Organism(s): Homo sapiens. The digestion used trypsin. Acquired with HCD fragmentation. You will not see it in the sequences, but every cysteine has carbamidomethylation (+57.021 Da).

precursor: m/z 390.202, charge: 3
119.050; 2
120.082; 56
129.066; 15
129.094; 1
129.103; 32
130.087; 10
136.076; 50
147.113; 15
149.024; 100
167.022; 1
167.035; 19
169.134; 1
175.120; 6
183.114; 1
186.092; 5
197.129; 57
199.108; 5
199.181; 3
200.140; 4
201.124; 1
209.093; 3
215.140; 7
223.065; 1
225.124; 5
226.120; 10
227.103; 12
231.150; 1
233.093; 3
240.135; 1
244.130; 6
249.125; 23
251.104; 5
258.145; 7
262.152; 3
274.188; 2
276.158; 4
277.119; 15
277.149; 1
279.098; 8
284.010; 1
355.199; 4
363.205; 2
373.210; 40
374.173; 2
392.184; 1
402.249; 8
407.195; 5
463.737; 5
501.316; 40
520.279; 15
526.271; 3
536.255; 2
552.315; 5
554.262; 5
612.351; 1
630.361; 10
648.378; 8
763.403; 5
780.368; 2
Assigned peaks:
y(1) +K: 147.11
y(2) +E: 276.16
y(3) +P: 373.21
y(4) +F: 520.28
y(5) +K: 648.38
y(6) +D: 763.40
y(7)++ +Y: 463.74
y(1)-H2O: 129.10
y(1)-NH3: 130.09
y(2)-H2O: 258.15
y(3)-H2O: 355.20
y(5)-H2O: 630.36
b(2)-H2O: 225.12
a(2): 215.14
internal FPE: 374.17
internal IYD: 392.18
internal YDK: 407.20
internal YDKF: 554.26
immonium F: 120.08
immonium Y: 136.08
Sequence: Q[+0.9840]IYDKFPEK
ID confidence: 99%
Modifications: deamidation on Q1
Chemical formula: C55H81N11O17
Calculated mass: 1167.5812 Da
Intensity explained: 43%
Residues whose order the peaks leave open: Q1-I2